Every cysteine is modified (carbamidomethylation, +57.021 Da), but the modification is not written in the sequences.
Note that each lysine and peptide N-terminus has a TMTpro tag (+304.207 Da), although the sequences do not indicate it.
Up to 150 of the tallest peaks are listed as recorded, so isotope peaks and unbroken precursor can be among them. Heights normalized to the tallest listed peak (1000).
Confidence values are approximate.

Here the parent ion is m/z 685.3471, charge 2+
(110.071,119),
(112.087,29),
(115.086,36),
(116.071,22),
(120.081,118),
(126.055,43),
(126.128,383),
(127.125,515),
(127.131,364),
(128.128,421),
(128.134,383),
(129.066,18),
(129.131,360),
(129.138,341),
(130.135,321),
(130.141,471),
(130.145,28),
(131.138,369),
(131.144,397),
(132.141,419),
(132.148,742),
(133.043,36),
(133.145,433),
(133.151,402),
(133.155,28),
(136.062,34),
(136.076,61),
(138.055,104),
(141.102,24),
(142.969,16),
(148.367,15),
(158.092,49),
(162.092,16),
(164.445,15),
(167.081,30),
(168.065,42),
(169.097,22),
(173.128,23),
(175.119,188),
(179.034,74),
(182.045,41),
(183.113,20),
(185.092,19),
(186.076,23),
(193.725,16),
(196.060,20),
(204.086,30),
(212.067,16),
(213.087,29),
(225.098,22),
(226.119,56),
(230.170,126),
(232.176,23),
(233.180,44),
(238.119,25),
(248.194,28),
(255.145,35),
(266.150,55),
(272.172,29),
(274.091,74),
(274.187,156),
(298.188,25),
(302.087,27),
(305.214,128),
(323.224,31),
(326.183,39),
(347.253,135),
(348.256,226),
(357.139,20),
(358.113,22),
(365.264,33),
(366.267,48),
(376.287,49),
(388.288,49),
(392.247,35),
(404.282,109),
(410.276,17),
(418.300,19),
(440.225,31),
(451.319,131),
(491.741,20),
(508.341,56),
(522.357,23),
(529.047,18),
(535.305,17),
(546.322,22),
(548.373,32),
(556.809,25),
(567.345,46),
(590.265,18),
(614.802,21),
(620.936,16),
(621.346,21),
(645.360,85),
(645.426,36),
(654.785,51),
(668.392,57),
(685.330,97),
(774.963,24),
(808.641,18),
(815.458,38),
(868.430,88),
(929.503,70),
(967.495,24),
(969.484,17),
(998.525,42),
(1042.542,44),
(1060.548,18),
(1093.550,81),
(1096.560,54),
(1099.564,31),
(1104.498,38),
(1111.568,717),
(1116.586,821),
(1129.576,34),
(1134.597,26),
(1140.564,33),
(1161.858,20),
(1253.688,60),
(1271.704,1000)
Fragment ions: y1 175.119, y2 274.187, b1 404.282, b2 567.345, b3 668.392, b4 815.458, b5 929.503, y1-NH3 158.092, y7-H3PO4 868.430, b6-H3PO4 998.525, a1 376.287, immonium R-NH3 112.087, immonium F 120.081, immonium Y 136.076, whole tag 305.214, reporter 126.128, reporter 127.125, reporter 127.131, reporter 128.128, reporter 128.134, reporter 129.131, reporter 129.138, reporter 130.135, reporter 130.141, reporter 130.145, reporter 131.138, reporter 131.144, reporter 132.141, reporter 132.148, reporter 133.145, reporter 133.151, reporter 133.155
Top candidate: VYTFNS(+79.97)VR, probability 0.99
Calculated mass: 1368.6764 Da | Share of listed intensity explained: 56% | Cleavages seen: 7 of 7 | Residues whose order the peaks leave open: none

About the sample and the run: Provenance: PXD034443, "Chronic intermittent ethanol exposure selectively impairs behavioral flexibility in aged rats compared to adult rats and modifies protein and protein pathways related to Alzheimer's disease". The sample under study is from Rattus norvegicus. Recorded for this sample: material: hippocampus; time: aged (70 weeks old at start); extract: phosphopeptide enrichment; tmt mix: ethanol gavage and water gavage rats; fraction: 4. Digestion enzyme: trypsin. Instrument = Q Exactive HF.